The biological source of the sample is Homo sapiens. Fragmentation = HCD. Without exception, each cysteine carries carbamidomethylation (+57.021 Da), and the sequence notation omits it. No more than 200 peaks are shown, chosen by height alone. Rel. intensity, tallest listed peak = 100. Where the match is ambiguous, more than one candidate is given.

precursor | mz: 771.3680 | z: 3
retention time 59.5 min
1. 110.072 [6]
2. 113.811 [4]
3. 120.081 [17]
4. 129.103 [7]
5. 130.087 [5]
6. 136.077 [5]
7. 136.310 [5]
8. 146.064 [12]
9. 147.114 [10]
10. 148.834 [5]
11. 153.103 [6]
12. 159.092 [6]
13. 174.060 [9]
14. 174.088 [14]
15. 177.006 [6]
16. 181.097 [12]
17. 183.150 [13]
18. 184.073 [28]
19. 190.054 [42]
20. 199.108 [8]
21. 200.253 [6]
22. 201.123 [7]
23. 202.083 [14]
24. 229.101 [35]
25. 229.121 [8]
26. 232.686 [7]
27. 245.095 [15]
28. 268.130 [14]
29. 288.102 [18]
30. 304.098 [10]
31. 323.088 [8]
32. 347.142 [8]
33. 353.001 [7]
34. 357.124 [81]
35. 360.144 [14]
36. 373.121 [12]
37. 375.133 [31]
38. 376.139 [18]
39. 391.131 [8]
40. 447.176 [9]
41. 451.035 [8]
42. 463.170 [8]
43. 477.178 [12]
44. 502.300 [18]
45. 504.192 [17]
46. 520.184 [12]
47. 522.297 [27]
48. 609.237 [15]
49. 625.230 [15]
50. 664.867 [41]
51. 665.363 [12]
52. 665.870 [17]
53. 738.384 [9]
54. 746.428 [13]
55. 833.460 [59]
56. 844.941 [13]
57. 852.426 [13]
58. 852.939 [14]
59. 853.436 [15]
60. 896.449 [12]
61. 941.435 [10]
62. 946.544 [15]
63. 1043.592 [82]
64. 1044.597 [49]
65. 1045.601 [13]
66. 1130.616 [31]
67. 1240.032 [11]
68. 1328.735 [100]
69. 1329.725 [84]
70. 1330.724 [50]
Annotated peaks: 120.081 imm F, 129.103 y1-H2O, 130.087 y1-NH3, 146.064 a1, 147.114 y1, 174.060 b1, 174.088 internal-NS-CO, 181.097 internal-PT-H2O, 184.073 internal-NS-H2O, 199.108 internal-PT, 201.123 internal-LS, 202.083 internal-NS, 229.101 internal-PM, 245.095 internal-M[Oxidation]P, 288.102 b2, 347.142 a3, 357.124 b3-H2O, 375.133 b3, 376.139 internal-PMM[Oxidation], 463.170 internal-SPMM[Oxidation], 502.300 y4, 504.192 b4-H2O, 522.297 y9(2+), 609.237 b5, 664.867 y12(2+), 665.363 y12(2+) M+1, 665.870 y12(2+) M+2, 738.384 y13(2+), 746.428 y6, 833.460 y7, 852.426 y15(2+), 946.544 y8, 1043.592 y9, 1044.597 y9 M+1, 1045.601 y9 M+2, 1130.616 y10, 1328.735 y12
Leading candidate: [Acetyl]-MNSFSPMM[Oxidation]PTSPLSMINQIK, 80%; else [Acetyl]-MNSFSPM[Oxidation]MPTSPLSMINQIK, 15%
Localization is not certain.
Neutral mass: 2311.082 Da